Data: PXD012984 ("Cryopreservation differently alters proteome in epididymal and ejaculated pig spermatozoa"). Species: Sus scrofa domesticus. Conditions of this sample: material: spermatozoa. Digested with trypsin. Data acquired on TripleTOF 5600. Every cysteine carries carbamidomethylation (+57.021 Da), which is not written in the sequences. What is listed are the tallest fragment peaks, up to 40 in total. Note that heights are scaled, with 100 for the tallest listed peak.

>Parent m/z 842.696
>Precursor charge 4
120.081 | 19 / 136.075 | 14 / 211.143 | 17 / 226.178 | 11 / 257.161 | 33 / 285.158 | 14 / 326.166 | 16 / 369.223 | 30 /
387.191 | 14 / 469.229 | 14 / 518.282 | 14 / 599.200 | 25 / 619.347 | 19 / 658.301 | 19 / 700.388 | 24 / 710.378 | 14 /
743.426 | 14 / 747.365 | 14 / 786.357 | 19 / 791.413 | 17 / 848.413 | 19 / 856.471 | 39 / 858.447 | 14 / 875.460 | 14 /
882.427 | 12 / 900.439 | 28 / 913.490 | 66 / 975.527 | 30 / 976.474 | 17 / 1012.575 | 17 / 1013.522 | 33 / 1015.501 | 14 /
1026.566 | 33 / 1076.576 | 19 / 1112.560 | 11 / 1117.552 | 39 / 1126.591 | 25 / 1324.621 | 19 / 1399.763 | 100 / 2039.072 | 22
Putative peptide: DKGDLELEIIVLNDRVTDLVNQQQTLEEK [90%]
Modified residues: none | Chemical formula: C144H243N39O53 | Intensity explained: 28% | Cleavages seen: 10 of 28 | Observed mass: 3366.755 Da | Order not shown by the fragments: D1-E6, L7-E8, V11-L12, N13-D18, N21-Q22, Q23-T25, L26-K29
Annotation: 1117.552 = y9, 1013.522 = b9, 900.439 = b8, 1126.591 = b10, 2039.072 = b18, 658.301 = b6, 1076.576 = b19++, 387.191 = y3-H2O, 518.282 = y4, 875.460 = y7, 1015.501 = y17++, 882.427 = b8-H2O, 1112.560 = y19-H2O++